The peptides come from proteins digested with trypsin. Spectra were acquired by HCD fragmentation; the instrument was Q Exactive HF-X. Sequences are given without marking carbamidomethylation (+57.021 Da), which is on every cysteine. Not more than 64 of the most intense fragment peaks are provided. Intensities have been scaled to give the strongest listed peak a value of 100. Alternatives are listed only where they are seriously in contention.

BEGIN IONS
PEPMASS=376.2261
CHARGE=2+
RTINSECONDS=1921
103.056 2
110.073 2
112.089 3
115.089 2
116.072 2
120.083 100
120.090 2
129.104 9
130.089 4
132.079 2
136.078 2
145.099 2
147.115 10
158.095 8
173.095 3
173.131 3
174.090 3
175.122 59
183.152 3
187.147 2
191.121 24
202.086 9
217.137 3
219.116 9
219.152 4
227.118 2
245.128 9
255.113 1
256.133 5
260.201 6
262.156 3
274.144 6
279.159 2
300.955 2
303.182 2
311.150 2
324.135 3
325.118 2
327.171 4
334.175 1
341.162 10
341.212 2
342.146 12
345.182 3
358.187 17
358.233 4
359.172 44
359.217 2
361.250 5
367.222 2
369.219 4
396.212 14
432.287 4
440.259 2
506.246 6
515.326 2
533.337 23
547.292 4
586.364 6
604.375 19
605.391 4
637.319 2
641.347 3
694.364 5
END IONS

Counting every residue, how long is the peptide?
Its length is 7 residues.

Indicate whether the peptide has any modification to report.
None.

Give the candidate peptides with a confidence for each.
{"FATATIK": "near certain"}

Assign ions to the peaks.
120.083: immonium F | 129.104: y1-H2O | 130.089: y1-NH3 | 145.099: internal AT-CO | 147.115: y1 | 173.095: internal AT | 191.121: a2 | 219.116: b2 | 256.133: internal TAT-H2O | 260.201: y2 | 274.144: internal TAT | 345.182: internal ATAT | 361.250: y3 | 367.222: p-H2O(2+) | 432.287: y4 | 515.326: y5-H2O | 533.337: y5 | 586.364: y6-H2O | 604.375: y6

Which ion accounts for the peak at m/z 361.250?
The signal at m/z 361.250 corresponds to y3, namely the last 3 residues (TIK), charge 1+.

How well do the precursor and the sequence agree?
Error in ppm: +13.4 (calculated m/z 376.2211).

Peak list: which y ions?
y1, y2, y3, y4, y5 and y6.

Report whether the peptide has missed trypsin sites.
Count: 0.